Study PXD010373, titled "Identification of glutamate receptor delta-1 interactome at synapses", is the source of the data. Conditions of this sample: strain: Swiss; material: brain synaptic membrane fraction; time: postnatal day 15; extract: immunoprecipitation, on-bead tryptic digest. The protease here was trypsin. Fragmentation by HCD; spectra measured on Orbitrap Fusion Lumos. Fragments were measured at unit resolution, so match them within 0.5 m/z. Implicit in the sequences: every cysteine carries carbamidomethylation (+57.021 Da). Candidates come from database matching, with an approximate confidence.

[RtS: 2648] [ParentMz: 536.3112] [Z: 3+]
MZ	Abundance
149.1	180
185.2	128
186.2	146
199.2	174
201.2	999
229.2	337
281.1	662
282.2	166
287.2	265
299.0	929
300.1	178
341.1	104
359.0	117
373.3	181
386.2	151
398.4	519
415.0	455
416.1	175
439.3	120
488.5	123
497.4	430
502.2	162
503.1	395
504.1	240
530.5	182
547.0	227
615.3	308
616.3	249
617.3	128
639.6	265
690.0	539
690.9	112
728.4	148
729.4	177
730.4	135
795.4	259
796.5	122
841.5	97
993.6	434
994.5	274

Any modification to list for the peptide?
No modifications to list.

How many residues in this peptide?
15 residues in total.

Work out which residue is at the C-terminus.
Lysine, K.

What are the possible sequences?
* DLTGQVPTPPVKQVK, 0.99

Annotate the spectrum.
502.2 (y(4)+); 795.4 (y(7)+ +PPV); 398.4 (y(7)++); 993.6 (y(9)+ +PT); 497.4 (y(9)++); 547.0 (y(10)++ +V); 639.6 (y(12)++ +GQ); 690.0 (y(13)++ +T); 229.2 (b(2)+ +DL); 488.5 (y(9)-H2O++); 201.2 (a(2)+); 530.5 (precursor-H2O+++); 796.5 (y(7)+ iso1); 994.5 (y(9)+ iso1)